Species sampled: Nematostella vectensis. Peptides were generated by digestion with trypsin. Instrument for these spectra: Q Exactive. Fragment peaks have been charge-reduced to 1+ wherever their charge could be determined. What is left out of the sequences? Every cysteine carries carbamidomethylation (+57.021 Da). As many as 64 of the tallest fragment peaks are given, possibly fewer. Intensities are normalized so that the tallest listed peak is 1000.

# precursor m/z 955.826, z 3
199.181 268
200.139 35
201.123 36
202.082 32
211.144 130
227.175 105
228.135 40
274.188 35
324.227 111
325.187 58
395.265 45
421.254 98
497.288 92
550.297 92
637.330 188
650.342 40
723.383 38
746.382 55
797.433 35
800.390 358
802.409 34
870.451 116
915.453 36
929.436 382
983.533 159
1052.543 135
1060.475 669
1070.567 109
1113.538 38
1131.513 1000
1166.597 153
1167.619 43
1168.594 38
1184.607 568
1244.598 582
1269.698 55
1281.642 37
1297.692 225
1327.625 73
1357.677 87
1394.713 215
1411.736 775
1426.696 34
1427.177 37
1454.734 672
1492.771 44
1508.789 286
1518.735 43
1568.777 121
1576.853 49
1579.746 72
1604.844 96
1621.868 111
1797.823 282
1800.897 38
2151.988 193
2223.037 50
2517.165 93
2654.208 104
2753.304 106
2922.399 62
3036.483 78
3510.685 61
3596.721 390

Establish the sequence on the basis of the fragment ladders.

Precursor neutral mass is 2864.456 Da (m/z 955.826, charge state 3+).

The y ladder begins at 19.018 (water plus a proton) and is read from the C-terminus:
y2 274.188: +255.170 = a gap, perhaps R + V
y3 421.254: +147.066 = F
y4 550.297: +129.043 = E
y5 637.330: +87.033 = S
y6 800.390: +163.060 = Y
y7 929.436: +129.046 = E
y8 1060.475: +131.039 = M
y9 1131.513: +71.038 = A
y10 1244.598: +113.085 = L/I
y11 1357.677: +113.079 = L/I
y12 1454.734: +97.057 = P
y13 1568.777: +114.043 = N
From the last y ion up to MH+: 1296.69 = residues left unassigned

b ladder from the N-terminus, baseline proton = 1.007:
b ion 497.288: +496.281 = residues left unassigned
b ion 723.383: +226.095 = a gap, perhaps E + P
b ion 870.451: +147.068 = F
b ion 983.533: +113.082 = L/I
b ion 1070.567: +87.034 = S
b ion 1184.607: +114.040 = N
b ion 1297.692: +113.085 = L/I
b ion 1411.736: +114.044 = N
b ion 1508.789: +97.053 = P
b ion 1621.868: +113.079 = L/I

Combined: <gap 496.281><gap 226.095>FLSNLNPLLAMEYSEF<gap 255.170>. These steps give only the mass of each gap. I and L are not distinguished.

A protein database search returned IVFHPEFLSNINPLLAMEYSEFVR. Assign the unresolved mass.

IVFH accounts for the 496.281 gap (calc. 496.280).
PE accounts for the 226.095 gap (calc. 226.095).
VR accounts for the 255.170 gap (calc. 255.170).
Peptide mass: 2864.457 Da (calculated).

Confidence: high, 99%
Fragment annotation: 199.181 (LL-CO internal), 200.139 (NI-CO internal), 201.123 (LS internal), 202.082 (SN internal), 211.144 (PL internal), 227.175 (LL internal), 228.135 (NI internal), 274.188 (y2+), 324.227 (PLL internal), 325.187 (INP internal), 395.265 (PLLA internal), 421.254 (y3+), 497.288 (b4+), 550.297 (y4+), 637.330 (y5+), 723.383 (b6+), 746.382 (b13-NH3++), 800.390 (y6+), 870.451 (b7+), 929.436 (y7+), 983.533 (b8+), 1060.475 (y8+), 1070.567 (b9+), 1131.513 (y9+), 1166.597 (b10-H2O+), 1184.607 (b10+), 1244.598 (y10+), 1269.698 (a11+), 1297.692 (b11+), 1357.677 (y11+), 1394.713 (b12-NH3+), 1411.736 (b12+), 1454.734 (y12+), 1508.789 (b13+), 1568.777 (y13+), 1604.844 (b14-NH3+), 1621.868 (b14+)